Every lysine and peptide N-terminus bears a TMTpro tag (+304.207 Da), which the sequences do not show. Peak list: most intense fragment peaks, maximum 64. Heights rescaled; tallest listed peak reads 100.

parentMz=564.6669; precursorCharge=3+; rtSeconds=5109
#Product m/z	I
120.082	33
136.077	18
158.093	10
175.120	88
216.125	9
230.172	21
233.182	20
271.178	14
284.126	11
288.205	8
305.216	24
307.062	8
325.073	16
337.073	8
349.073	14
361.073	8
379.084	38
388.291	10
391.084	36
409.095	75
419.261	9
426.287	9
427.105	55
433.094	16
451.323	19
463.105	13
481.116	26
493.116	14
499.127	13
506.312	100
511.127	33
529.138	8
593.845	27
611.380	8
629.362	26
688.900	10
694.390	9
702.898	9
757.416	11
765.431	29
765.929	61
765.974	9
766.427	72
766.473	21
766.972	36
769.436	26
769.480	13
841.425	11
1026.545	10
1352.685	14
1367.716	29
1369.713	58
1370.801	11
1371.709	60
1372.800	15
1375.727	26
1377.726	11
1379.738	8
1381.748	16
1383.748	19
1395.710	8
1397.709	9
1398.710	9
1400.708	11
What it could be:
1) NKYGDAFIR	high
PTMs: only the fixed ones
Molecular formula: C65[13C]14H124N16[15N]4O20
Neutral mass: 1690.979 Da
Residues whose order the peaks leave open: Y3-D5
Peak annotations: {"120.082": "F immonium", "136.077": "Y immonium", "158.093": "y1-NH3", "175.120": "y1", "271.178": "y2-NH3", "288.205": "y2", "305.216": "intact tag", "419.261": "b1", "426.287": "b2++", "506.312": "y4", "593.845": "b5++", "629.362": "b6++", "694.390": "b7-NH3++", "702.898": "b7++", "841.425": "y7"}

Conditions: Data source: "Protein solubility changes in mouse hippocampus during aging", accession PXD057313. The origin of the sample is Mus musculus. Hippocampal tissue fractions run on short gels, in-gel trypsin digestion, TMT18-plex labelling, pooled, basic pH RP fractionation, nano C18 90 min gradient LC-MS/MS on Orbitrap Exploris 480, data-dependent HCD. Experimental condition: run type: fraction series; material: hippocampus; fraction: 7. The peptides come from proteins digested with trypsin. Fragmentation by HCD; spectra measured on Orbitrap Exploris 480.